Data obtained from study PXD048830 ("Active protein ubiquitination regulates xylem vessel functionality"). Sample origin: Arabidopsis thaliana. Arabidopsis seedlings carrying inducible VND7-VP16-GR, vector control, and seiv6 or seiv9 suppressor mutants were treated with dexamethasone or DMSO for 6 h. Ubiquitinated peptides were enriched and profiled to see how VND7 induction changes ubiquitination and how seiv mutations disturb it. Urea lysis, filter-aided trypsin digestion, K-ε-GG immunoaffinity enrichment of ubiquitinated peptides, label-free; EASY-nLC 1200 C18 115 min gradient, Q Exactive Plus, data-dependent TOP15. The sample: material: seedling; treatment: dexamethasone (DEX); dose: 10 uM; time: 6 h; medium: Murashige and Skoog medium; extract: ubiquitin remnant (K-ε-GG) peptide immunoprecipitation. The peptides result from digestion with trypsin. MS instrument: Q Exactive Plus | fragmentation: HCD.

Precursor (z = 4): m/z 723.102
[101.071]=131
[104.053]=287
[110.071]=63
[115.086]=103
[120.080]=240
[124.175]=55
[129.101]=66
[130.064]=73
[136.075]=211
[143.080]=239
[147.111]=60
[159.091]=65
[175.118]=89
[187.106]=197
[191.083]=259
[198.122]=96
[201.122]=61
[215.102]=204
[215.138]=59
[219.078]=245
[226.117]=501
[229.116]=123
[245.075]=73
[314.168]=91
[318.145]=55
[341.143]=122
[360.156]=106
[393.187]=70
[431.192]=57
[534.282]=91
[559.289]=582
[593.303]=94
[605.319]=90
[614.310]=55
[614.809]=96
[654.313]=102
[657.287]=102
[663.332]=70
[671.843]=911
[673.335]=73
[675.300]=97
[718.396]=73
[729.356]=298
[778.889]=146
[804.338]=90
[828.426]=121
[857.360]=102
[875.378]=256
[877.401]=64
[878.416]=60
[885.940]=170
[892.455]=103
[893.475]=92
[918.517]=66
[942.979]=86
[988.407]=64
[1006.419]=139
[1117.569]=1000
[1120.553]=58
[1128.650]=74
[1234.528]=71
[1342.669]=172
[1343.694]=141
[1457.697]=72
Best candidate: SMVDELEAMLDVVDPQPQGK[GG]SLSMR
Estimated confidence: 0.99
PTMs: a diglycine remnant of ubiquitin on K20 | Calculated mass: 2888.3718 Da | Share of listed intensity explained: 77% | Bond coverage: 16 of 24 | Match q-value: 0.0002
Assigned peaks:
- 101.071: imm(Q)
- 104.053: imm(M)
- 175.118: y1
- 187.106: VD-CO internal
- 191.083: a2
- 198.122: PQ-CO internal
- 201.122: SL internal
- 215.102: VD internal
- 219.078: b2
- 226.117: PQ internal
- 229.116: LD internal
- 245.075: DE internal
- 314.168: LEA internal
- 318.145: b3
- 341.143: DPQ internal
- 360.156: MLD internal
- 393.187: y3
- 431.192: AMLD internal
- 559.289: y9++
- 593.303: y5
- 614.310: y10-H2O++
- 614.809: y10-NH3++
- 657.287: b6-H2O
- 663.332: y11-NH3++
- 671.843: y11++
- 675.300: b6
- 729.356: y12++
- 778.889: y13++
- 804.338: b7
- 828.426: y14++
- 857.360: b8-H2O
- 875.378: b8
- 885.940: y15++
- 892.455: y7
- 988.407: b9-H2O
- 1006.419: b9
- 1117.569: y9
- 1234.528: b11
- 1342.669: y11
- 1457.697: y12